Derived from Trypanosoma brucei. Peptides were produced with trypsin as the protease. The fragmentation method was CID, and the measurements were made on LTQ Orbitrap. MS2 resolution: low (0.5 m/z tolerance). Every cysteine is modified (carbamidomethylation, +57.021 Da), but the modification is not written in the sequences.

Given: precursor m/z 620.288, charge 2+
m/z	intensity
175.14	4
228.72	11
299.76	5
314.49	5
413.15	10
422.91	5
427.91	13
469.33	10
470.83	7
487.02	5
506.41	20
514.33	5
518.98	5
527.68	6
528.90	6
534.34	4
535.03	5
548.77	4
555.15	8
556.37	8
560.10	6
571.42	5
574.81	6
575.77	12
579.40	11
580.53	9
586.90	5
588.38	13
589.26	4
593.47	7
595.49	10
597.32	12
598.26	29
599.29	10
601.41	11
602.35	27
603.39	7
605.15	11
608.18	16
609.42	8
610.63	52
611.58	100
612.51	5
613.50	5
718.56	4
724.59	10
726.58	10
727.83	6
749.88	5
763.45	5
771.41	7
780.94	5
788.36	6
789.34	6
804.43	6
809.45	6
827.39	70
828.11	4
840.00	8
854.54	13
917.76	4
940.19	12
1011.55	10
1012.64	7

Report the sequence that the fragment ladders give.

The precursor ion at m/z 620.288 carries charge 2+, so its neutral mass is 1238.561 Da.

Stepping through the y ions from the C-terminus, beginning from water plus a proton (19.018):
y1 175.14: +156.12 = R
y3 469.33: +294.19 = tentatively F + F, or F + M(+15.99), or M + Y, or M(+15.99) + M(+15.99), order unknown
y4 598.26: +128.93 = E
y5 726.58: +128.32 = K/Q
y6 827.39: +100.81 = T
y8 1011.55: +184.16 = tentatively A + L/I, or P + S, order unknown
The whole peptide (MH+) lies 228.02 above the last y ion, matching tentatively D + L/I, or E + V, or M + P, or N + N, order unknown

Start at 1.007 (a proton) and follow the b series from the N-terminus:
b ion 413.15: +412.14 = an unresolved gap
b ion 514.33: +101.18 = T
b ion 771.41: +257.08 = tentatively A + W, or C(+57.02) + P, or E + K/Q, or R + T, order unknown
Final b -> MH+ less water: 450.15 = an unresolved gap

That gives <228.02><184.16>T(K/Q)E<294.19>R; these steps do not settle the rest.

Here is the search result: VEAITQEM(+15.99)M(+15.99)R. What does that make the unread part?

228.02: VE, 228.111 by calculation
184.16: AI, 184.121 by calculation
294.19: M(+15.99)M(+15.99), 294.071 by calculation
The peptide's calculated mass is 1238.564 Da.

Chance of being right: 0.99
Peak assignments: y1 +R at 175.14; y3 +M(+15.99)M(+15.99) at 469.33; y4 +E at 598.26; y5 +Q at 726.58; y6 +T at 827.39; y7++ +I at 470.83; y8 +A at 1011.55; y8++ at 506.41; b4 at 413.15; b5 +T at 514.33; b7 +QE at 771.41; y6-H2O at 809.45; prec-H2O++ at 611.58; y4 isotope at 599.29; y8 isotope at 1012.64